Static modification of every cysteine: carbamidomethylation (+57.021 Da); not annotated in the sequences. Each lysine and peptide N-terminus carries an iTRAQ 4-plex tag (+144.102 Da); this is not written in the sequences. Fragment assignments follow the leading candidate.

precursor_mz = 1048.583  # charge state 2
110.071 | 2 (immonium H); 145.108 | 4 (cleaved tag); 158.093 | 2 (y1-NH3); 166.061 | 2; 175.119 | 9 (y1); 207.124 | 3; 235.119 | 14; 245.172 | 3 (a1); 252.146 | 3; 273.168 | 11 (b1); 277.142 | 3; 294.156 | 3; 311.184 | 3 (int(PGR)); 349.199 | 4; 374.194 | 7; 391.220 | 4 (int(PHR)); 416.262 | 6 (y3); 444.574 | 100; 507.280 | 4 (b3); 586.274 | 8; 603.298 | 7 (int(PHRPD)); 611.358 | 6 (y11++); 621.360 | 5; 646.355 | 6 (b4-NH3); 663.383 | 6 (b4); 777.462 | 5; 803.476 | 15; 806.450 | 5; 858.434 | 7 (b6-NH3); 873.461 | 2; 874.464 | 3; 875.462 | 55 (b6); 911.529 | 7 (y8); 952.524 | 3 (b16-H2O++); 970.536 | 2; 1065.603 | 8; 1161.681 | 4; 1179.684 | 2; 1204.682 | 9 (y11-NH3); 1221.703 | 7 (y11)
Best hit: QPHRPDPGRPVGLEQLR [90%]
Modified residues: only the fixed ones
Bond coverage: 7 of 16
Taxon: Homo sapiens
Neutral mass: 2095.151 Da
Order taken from the database: P2-H3, P5-D6, P7-R9, P10-E14, Q15-L16

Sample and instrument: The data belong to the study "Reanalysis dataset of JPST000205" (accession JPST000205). The sample is from Homo sapiens. Quantitative proteomics comparing a metastatic clone of the colorectal cancer cell line HCT116 with its non-metastatic parent clone. Samples were iTRAQ 4-plex labelled (metastatic: 116/117. Experimental condition: strain: HCT116; material: cells; health: colorectal cancer; itraq mix: metastatic clone (116, 117) vs non-metastatic parent clone (114, 115). Enzymatic digestion was performed using trypsin. The mass spectrometer was LTQ Orbitrap Velos.